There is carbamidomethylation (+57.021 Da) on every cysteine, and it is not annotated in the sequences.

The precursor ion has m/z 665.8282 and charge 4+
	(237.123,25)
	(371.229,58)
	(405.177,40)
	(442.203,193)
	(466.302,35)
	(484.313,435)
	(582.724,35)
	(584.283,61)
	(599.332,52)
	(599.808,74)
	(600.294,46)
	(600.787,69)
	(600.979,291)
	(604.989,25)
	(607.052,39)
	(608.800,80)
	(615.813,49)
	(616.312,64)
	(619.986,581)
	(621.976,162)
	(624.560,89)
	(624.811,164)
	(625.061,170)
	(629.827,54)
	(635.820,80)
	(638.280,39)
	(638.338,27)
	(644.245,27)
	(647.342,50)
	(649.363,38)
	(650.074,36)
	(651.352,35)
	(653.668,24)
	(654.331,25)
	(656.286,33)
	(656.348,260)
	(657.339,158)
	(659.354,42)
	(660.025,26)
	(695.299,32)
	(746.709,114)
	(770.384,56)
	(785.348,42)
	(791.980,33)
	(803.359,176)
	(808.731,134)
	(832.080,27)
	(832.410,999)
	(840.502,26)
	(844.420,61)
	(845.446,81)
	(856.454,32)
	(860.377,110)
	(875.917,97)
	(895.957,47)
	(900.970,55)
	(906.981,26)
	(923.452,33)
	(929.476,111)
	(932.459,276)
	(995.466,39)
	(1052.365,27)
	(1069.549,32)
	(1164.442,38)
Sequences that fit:
* SKEEKKDLEGTALEELGPDPAADAF - high, 90%
Chemical formula: C115H182N28O44; Theoretical neutral mass: 2659.2865 Da; Intensity explained: 45%; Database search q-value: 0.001; Protein: SET domain-containing protein (CHLRE_09g393728v5, A0A2K3DEE8); Protein's organism: Chlamydomonas reinhardtii; Residues the ladder does not order: S1-D7, L8-E15, P18-A21
Assignments: {"237.123": "y2", "405.177": "y4-H2O", "600.979": "b16^3", "619.986": "b17^3", "746.709": "b21^3", "770.384": "b22^3", "785.348": "y8-H2O", "803.359": "y8", "808.731": "b23^3", "832.410": "b24^3", "844.420": "b15^2", "845.446": "b7", "860.377": "y9", "900.970": "b16^2", "929.476": "b17^2", "1069.549": "b9-H2O"}

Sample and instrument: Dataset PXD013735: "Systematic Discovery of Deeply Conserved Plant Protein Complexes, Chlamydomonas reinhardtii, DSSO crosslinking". Organism(s): Chlamydomonas reinhardtii. Co-fractionation and crosslinking mass spectrometry to discover conserved protein complexes in Chlamydomonas reinhardtii. A native cell extract was separated by size exclusion chromatography. Each fraction was crosslinked with DSSO and digested with trypsin or chymotrypsin, and each digest was run twice. Conditions of this sample: run type: fraction series; strain: UTEX 90; material: whole-cell native extract; treatment: DSSO crosslinking (0.5 mM, 1 hour); extract: size exclusion chromatography fraction of native extract; fraction: SEC fraction 14. The proteins were cleaved with chymotrypsin. The fragmentation method was CID, and the measurements were made on Orbitrap Fusion Lumos.